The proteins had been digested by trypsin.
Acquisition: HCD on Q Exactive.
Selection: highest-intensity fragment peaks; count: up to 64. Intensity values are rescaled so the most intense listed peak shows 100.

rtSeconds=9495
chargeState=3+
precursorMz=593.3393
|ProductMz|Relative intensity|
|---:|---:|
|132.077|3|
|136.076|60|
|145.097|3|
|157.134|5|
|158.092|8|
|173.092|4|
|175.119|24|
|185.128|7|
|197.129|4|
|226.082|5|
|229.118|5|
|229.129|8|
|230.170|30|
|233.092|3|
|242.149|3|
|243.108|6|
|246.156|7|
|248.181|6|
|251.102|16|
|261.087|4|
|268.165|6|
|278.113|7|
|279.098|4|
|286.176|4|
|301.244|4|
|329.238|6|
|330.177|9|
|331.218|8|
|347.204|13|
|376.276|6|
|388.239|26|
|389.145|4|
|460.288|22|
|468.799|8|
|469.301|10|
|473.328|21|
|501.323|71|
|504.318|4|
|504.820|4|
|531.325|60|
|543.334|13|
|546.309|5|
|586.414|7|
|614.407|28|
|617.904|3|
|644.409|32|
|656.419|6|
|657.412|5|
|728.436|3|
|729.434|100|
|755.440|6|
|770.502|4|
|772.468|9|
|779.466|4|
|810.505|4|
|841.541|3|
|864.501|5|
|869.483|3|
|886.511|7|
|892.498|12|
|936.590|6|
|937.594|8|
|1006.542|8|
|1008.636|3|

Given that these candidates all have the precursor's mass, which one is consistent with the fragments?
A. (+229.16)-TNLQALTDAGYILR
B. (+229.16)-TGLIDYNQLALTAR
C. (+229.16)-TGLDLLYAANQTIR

Final answer: B, (+229.16)-TGLIDYNQLALTAR. The matched b and y ions number 2 for A, 15 for B and 5 for C.

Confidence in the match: 99%
Fragment assignments:
- 136.076: imm Y
- 145.097: internal-TA-CO
- 157.134: internal-LA-CO
- 158.092: y1-NH3+
- 173.092: internal-TA
- 175.119: y1+
- 185.128: internal-LA
- 229.118: internal-ID
- 229.129: y2-NH3+
- 230.170: tag ion
- 242.149: internal-QL
- 243.108: internal-NQ
- 246.156: y2+
- 251.102: internal-DY-CO
- 268.165: internal-ALT-H2O
- 278.113: internal-YN
- 279.098: internal-DY
- 286.176: internal-ALT
- 330.177: y3-NH3+
- 331.218: b1+
- 347.204: y3+
- 388.239: b2+
- 460.288: y4+
- 473.328: a3+
- 501.323: b3+
- 531.325: y5+
- 586.414: a4+
- 614.407: b4+
- 644.409: y6+
- 729.434: b5+
- 755.440: y7-NH3+
- 772.468: y7+
- 864.501: a6+
- 869.483: y8-NH3+
- 886.511: y8+
- 892.498: b6+
- 1006.542: b7+